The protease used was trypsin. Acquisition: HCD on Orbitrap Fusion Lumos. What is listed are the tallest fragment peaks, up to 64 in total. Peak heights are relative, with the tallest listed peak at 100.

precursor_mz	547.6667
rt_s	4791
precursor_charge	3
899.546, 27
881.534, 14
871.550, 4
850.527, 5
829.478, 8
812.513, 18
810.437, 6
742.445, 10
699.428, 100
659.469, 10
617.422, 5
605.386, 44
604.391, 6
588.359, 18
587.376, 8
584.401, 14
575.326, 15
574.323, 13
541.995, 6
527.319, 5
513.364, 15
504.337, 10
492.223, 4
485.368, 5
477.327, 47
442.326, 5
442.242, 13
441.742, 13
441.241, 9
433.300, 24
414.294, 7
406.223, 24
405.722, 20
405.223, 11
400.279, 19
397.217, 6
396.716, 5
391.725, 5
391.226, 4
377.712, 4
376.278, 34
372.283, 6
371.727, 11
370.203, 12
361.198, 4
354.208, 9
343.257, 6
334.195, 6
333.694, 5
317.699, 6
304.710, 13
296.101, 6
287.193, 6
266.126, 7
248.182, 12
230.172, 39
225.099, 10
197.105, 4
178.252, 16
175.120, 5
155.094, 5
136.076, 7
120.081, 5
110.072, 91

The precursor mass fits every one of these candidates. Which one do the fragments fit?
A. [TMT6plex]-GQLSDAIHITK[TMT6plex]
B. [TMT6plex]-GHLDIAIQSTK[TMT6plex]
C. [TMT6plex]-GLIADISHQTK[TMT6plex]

The peptide is [TMT6plex]-GLIADISHQTK[TMT6plex] (C).

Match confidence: 0.99
Labelled peaks:
699.43	b5
110.07	Imm-H
477.33	y2
605.39	y3
230.17	whole tag
376.28	y1
899.55	b7
400.28	b2
812.51	b6
588.36	y3-NH3
513.36	b3
881.53	b7-H2O
584.40	b4
574.32	b9-NH3++
371.73	y4++
225.10	internal SH
742.45	y4
587.38	y3-H2O
829.48	y5
266.13	internal HQ
542.00	prec-NH3+++
372.28	a2
287.19	b1
485.37	a3
197.11	internal SH-CO
871.55	a7